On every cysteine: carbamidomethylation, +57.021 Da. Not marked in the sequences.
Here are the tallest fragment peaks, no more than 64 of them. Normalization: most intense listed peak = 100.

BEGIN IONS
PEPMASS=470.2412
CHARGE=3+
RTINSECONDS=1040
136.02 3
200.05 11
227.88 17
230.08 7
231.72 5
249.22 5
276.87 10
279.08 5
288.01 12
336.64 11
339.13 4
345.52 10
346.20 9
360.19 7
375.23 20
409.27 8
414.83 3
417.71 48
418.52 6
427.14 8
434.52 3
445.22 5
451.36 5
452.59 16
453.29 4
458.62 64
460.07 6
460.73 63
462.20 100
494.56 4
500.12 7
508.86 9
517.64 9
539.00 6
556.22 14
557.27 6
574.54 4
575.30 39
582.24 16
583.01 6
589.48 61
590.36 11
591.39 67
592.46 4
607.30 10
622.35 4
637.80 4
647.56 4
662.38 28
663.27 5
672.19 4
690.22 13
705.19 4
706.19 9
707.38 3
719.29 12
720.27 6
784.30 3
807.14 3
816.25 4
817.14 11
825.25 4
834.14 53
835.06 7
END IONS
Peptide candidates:
1) NLKAEYDLSNNK - firm, 99%
PTMs: none
Elemental formula: C60H97N17O22
Protein's organism: Akkermansia muciniphila
Measured neutral mass: 1407.702 Da
Order taken from the database: N1-L2, K3-E5, N10-K12
Interpreted peaks:
- 375.23: y3
- 462.20: y4
- 575.30: y5
- 288.01: y5²⁺
- 690.22: y6
- 345.52: y6²⁺
- 591.39: y10²⁺
- 227.88: b2
- 556.22: b5
- 719.29: b6
- 360.19: b6²⁺
- 834.14: b7
- 417.71: b7²⁺
- 517.64: b9²⁺
- 336.64: y6-H2O²⁺
- 582.24: y10-H2O²⁺
- 339.13: b3-NH3
- 508.86: b9-H2O²⁺
- 200.05: a2
- 427.14: b4 or y7²⁺
- 136.02: imm Y
- 720.27: b6+i
- 835.06: b7+i

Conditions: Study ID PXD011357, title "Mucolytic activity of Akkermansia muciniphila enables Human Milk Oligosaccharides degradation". The biological source of the sample is Akkermansia muciniphila ATCC BAA-835. Recorded for this sample: strain: Muc T (ATCC BAA-835); material: cells; genotype: wild type; medium: basal medium with 0.5% purified mucin; time: 15 h. Digest: trypsin. How were the spectra acquired? On LTQ Orbitrap, using CID. The fragment scans are low resolution (about ±0.5 m/z).